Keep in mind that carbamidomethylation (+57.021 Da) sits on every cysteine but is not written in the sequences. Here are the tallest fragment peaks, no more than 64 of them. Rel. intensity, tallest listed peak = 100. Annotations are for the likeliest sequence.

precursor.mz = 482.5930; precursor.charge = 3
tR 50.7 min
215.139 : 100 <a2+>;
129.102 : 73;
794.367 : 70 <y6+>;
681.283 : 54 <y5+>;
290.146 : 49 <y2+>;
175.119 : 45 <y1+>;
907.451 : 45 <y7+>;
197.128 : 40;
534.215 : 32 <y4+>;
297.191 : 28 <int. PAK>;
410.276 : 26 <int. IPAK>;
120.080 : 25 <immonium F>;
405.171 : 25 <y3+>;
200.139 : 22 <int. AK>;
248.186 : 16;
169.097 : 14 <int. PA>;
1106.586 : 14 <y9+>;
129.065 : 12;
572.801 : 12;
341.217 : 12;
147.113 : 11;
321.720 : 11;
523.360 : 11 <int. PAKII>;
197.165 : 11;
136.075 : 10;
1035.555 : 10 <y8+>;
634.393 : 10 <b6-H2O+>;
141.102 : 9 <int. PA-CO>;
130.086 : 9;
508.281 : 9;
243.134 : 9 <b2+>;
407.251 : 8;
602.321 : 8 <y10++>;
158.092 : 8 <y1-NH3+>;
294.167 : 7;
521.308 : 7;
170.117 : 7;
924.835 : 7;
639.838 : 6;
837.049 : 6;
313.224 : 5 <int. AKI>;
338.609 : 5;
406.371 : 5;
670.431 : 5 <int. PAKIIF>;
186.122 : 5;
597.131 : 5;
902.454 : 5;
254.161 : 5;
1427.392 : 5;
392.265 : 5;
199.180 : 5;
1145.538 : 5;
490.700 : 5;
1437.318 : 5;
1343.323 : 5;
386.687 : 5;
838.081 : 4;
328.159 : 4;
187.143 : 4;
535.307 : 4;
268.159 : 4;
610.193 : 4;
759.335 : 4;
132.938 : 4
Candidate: EIPAKIIFEDDR
ID confidence: very strong, 99%
Modifications: none
Elemental formula: C65H104N16O21
Calculated mass: 1444.7562 Da
Error: +0.7 ppm
Intensity explained: 62%
Cleavages seen: 10 of 11

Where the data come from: The sample derives from Homo sapiens. Conditions of this sample: clinical group: histologically normal; time: fetal; material: ovary; extract: basic reversed-phase peptide fractionation; method: basic reversed-phase fractionation, LTQ Orbitrap Elite; fraction: 07. Proteins were cut into peptides with trypsin. MS/MS fragmentation: HCD.